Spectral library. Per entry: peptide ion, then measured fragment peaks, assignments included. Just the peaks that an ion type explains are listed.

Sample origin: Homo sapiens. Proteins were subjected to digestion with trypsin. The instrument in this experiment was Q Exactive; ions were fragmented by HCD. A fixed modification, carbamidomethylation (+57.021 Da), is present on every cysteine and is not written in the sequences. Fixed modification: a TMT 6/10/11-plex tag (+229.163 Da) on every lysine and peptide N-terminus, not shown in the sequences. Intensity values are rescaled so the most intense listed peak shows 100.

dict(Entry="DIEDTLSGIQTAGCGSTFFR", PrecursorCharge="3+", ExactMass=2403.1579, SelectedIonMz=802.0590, mz=np.array([120.0812, 133.0431, 143.1183, 145.0609, 145.0974, 158.0928, 171.1129, 173.0923, 175.1193, 183.1130, 201.1239, 212.1033, 218.0599, 230.1138, 230.1704, 240.1347, 242.1504, 258.1453, 305.1613, 322.1881, 345.1975, 358.1720, 430.2875, 452.2312, 458.2820, 469.2562, 559.3308, 570.3049, 587.3249, 607.2742, 657.3359, 684.3470, 697.3305, 702.3521, 714.3579, 785.3895, 874.3887, 888.4894, 898.4754, 913.4009, 914.3906, 916.4847, 931.4105, 975.5204, 985.5079, 1002.4474, 1003.5188, 1032.5436, 1042.5281, 1060.5393, 1085.4823, 1103.4955, 1145.6229, 1173.6234, 1213.5415, 1214.5311, 1231.5535, 1301.6786, 1401.6646, 1488.6998]), rel_int=np.array([12, 4, 13, 3, 4, 7, 4, 3, 30, 8, 5, 19, 6, 7, 16, 4, 5, 3, 10, 12, 25, 3, 8, 5, 20, 11, 3, 11, 32, 5, 7, 4, 3, 100, 33, 40, 17, 12, 13, 4, 6, 31, 77, 5, 15, 42, 19, 4, 39, 68, 5, 48, 6, 17, 11, 12, 30, 3, 4, 3]), ion=["Imm-F", "Imm-C(cam)", "GI-CO internal", "SG internal", "TA-CO internal", "y1-NH3", "GI internal", "TA internal", "y1", "LS-H2O internal", "LS internal", "QT-H2O internal", "GC internal", "QT internal", "intact tag", "LSG-H2O internal", "IQ internal", "LSG internal", "y2-NH3", "y2", "b1", "QTAG internal", "a2", "y3-NH3", "b2", "y3", "a3", "y4", "b3", "y11-H2O++", "y5", "b4-H2O", "y6-NH3", "b4", "y6", "b5-H2O", "y7", "a6", "b6-H2O", "y8-H2O", "y8-NH3", "b6", "y8", "a7", "b7-H2O", "y9", "b7", "a8", "b8-H2O", "b8", "y10-H2O", "y10", "a9", "b9", "y11-H2O", "y11-NH3", "y11", "b10", "y13", "y14"])
Probability correct: 99%